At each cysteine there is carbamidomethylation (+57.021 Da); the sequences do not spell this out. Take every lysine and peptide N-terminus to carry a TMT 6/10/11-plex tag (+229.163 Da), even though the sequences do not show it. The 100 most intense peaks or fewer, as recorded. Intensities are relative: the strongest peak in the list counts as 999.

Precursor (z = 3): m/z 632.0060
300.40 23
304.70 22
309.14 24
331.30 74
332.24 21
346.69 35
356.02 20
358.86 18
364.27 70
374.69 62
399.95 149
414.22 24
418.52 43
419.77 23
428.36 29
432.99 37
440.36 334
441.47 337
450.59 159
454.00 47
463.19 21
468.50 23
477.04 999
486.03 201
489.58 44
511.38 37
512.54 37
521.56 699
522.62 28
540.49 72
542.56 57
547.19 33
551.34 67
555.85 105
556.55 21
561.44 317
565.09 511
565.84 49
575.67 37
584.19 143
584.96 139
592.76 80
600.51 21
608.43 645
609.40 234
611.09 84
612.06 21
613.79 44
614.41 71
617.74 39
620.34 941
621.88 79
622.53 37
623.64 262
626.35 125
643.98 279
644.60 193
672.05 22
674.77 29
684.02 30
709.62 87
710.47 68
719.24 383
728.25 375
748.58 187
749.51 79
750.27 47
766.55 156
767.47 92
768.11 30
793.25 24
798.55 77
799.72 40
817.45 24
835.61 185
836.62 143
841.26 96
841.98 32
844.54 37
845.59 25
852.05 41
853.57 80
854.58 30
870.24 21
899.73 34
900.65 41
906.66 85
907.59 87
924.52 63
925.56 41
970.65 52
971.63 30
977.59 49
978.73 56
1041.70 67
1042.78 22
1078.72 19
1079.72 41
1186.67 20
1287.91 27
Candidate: TPGNQATAASGTPAPPAR
Estimated confidence: firm
PTMs: only the fixed ones | Elemental formula: C77[13C]4H133N24[15N]O27 | Theoretical neutral mass: 1892.9907 Da | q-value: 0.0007 | Protein match: Y-box-binding protein 2 (Ybx2, Q9Z2C8) | Protein positions: 67-84 | Observed mass: 1892.996 Da
Fragment assignments: 331.30 b1; 399.95 b6^2; 428.36 b2; 440.36 y4; 450.59 b7^2; 486.03 b8^2; 511.38 y5; 521.56 b9^2; 555.85 b10-H2O^2; 565.09 b10^2; 584.19 y13^2 or b11-H2O^2; 608.43 y6; 609.40 y6+i; 626.35 prec-H2O^3; 643.98 b12^2; 709.62 y7; 719.24 b14-H2O^2; 728.25 b14^2; 748.58 y8-H2O; 766.55 y8; 767.47 y8+i; 798.55 b6; 799.72 b6+i; 835.61 y9-H2O; 853.57 y9; 854.58 y9+i; 907.59 y10-NH3; 924.52 y10; 925.56 y10+i; 970.65 b8; 971.63 b8+i; 1041.70 b9; 1042.78 b9+i

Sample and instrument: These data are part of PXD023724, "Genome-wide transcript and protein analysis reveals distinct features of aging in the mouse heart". Sample origin: Mus musculus. Sample details: strain: Diversity Outbred; material: heart; mixed in run: 10 mice of ages 6, 12 and 18 months, both sexes. Proteolysis: trypsin. Fragmentation by CID; spectra measured on Orbitrap Fusion. Low-resolution MS/MS; allow 0.5 m/z on fragment masses.